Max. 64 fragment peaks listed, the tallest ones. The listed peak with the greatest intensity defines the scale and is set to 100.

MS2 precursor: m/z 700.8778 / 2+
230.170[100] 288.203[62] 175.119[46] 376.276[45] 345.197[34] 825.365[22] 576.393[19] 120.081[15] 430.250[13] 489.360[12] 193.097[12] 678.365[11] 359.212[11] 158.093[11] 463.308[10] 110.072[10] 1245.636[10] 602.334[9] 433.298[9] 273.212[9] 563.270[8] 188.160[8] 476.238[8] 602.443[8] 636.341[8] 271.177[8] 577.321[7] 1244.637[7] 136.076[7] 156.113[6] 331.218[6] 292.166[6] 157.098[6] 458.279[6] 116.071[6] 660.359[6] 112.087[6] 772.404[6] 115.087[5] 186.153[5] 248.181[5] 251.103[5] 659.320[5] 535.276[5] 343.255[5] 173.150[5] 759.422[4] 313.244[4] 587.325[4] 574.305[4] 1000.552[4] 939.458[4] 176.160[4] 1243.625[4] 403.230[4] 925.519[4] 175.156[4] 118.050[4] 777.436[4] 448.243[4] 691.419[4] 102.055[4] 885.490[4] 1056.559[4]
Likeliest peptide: [TMT6plex]-DMSFDLSK[TMT6plex]
Estimated confidence: very high
PTMs: a TMT 6/10/11-plex tag on the N-terminus and a TMT 6/10/11-plex tag on K8; Chemical formula: C56[13C]8H103N11[15N]2O19S; Error: -0.9 ppm; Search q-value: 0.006; Protein: Ryanodine receptor 1 (Ryr1, E9PZQ0); Precursor neutral mass: 1399.741 Da; Order taken from the database: none
What each peak is:
mz,ion
120.081,Imm-F
230.170,whole tag
345.197,b(1)+
376.276,y(1)+
448.243,a(2)+
463.308,y(2)+
476.238,b(2)+
535.276,a(3)+
563.270,b(3)+
576.393,y(3)+
691.419,y(4)+
825.365,b(5)+
925.519,y(6)+
1056.559,y(7)+

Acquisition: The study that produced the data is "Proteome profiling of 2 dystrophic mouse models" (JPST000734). The specimen is from Mus musculus. The proteins were cleaved with trypsin. Instrument = Q Exactive; fragmentation = HCD.